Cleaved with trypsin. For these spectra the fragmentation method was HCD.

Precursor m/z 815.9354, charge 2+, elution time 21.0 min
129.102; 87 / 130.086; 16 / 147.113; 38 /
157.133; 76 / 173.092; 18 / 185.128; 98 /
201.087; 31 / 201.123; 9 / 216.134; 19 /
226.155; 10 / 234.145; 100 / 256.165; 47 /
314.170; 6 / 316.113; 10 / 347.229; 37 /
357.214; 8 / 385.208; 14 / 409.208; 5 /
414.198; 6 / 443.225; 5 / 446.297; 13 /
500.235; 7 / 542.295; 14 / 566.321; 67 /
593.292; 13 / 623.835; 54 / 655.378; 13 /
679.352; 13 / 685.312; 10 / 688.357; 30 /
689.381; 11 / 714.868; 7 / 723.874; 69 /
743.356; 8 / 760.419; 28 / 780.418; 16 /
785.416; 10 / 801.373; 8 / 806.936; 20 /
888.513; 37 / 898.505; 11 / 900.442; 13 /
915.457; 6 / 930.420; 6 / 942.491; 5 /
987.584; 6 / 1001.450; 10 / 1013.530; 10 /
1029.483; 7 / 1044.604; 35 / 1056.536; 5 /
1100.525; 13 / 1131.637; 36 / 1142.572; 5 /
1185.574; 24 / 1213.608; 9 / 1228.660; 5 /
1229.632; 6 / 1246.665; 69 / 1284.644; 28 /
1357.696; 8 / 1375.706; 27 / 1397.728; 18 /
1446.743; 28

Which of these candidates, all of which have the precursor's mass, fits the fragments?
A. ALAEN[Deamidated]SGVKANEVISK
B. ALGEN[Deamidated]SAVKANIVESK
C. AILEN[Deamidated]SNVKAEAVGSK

Which one? A, ALAEN[Deamidated]SGVKANEVISK. Per candidate, the matched b and y ions number 29 for A, 14 for B and 9 for C.

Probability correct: 0.99
Labelled peaks: 129.102 -> y1-18 | 130.086 -> y1-17 | 147.113 -> y1 | 157.133 -> a2 | 173.092 -> internal AE-28 | 185.128 -> b2 | 201.087 -> internal AE | 201.123 -> internal IS | 216.134 -> y2-18 | 234.145 -> y2 | 256.165 -> b3 | 314.170 -> internal LAE | 316.113 -> internal AEN[Deamidated] | 347.229 -> y3 | 357.214 -> a4 | 385.208 -> b4 | 414.198 -> internal ANEV | 443.225 -> internal KANE | 446.297 -> y4 | 500.235 -> b5 | 566.321 -> y11(2+) | 593.292 -> b12(2+) | 623.835 -> y12(2+) | 679.352 -> y13-18(2+) | 688.357 -> y13(2+) | 689.381 -> y6 | 714.868 -> y14-18(2+) | 723.874 -> y14(2+) | 743.356 -> b8 | 760.419 -> y7 | 780.418 -> y15(2+) | 806.936 -> p-18(2+) | 888.513 -> y8 | 942.491 -> b10 | 987.584 -> y9 | 1044.604 -> y10 | 1056.536 -> b11 | 1131.637 -> y11 | 1185.574 -> b12 | 1228.660 -> y12-18 | 1229.632 -> y12-17 | 1246.665 -> y12 | 1284.644 -> b13 | 1357.696 -> y13-18 | 1375.706 -> y13 | 1397.728 -> b14 | 1446.743 -> y14